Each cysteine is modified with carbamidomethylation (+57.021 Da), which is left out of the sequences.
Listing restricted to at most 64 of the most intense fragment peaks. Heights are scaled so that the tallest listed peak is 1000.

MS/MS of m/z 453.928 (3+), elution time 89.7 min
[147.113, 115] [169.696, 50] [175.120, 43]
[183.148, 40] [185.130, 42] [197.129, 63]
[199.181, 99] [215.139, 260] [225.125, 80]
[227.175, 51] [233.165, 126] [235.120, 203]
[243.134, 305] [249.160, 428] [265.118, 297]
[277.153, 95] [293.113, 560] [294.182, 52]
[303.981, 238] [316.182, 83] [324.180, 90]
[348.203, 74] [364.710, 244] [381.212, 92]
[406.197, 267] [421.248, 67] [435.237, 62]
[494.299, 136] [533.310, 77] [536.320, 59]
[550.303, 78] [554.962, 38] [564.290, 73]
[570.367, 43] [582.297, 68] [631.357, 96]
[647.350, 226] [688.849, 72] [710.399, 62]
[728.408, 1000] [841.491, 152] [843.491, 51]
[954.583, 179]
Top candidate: IYELLPHISFK
Assignment confidence: near certain, 99%
Modifications: none; Monoisotopic mass: 1358.7598 Da; Bonds covered: 9 of 10; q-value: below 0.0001; Organism: Bos taurus; Observed mass: 1358.762 Da; Residues the ladder does not order: I1-Y2
What each peak is:
[147.113, 115] [y1] [169.696, 50] [unassigned] [175.120, 43] [unassigned]
[183.148, 40] [unassigned] [185.130, 42] [unassigned] [197.129, 63] [unassigned]
[199.181, 99] [internal LL-CO] [215.139, 260] [internal EL-CO] [225.125, 80] [internal EL-H2O]
[227.175, 51] [internal LL] [233.165, 126] [unassigned] [235.120, 203] [internal PH]
[243.134, 305] [internal EL] [249.160, 428] [a2] [265.118, 297] [internal YE-CO]
[277.153, 95] [b2] [293.113, 560] [internal YE] [294.182, 52] [y2]
[303.981, 238] [unassigned] [316.182, 83] [y5^2+] [324.180, 90] [unassigned]
[348.203, 74] [internal LPH] [364.710, 244] [y6^2+] [381.212, 92] [y3]
[406.197, 267] [b3] [421.248, 67] [y7^2+] [435.237, 62] [internal PHIS]
[494.299, 136] [y4] [533.310, 77] [y9-H2O^2+] [536.320, 59] [unassigned]
[550.303, 78] [unassigned] [554.962, 38] [unassigned] [564.290, 73] [unassigned]
[570.367, 43] [unassigned] [582.297, 68] [unassigned] [631.357, 96] [y5]
[647.350, 226] [unassigned] [688.849, 72] [unassigned] [710.399, 62] [y6-H2O]
[728.408, 1000] [y6] [841.491, 152] [y7] [843.491, 51] [unassigned]
[954.583, 179] [y8]

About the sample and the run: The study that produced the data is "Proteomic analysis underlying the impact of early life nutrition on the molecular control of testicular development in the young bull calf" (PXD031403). Organism: Bos taurus. Proteolysis: trypsin. Fragmentation by HCD; spectra measured on Q Exactive.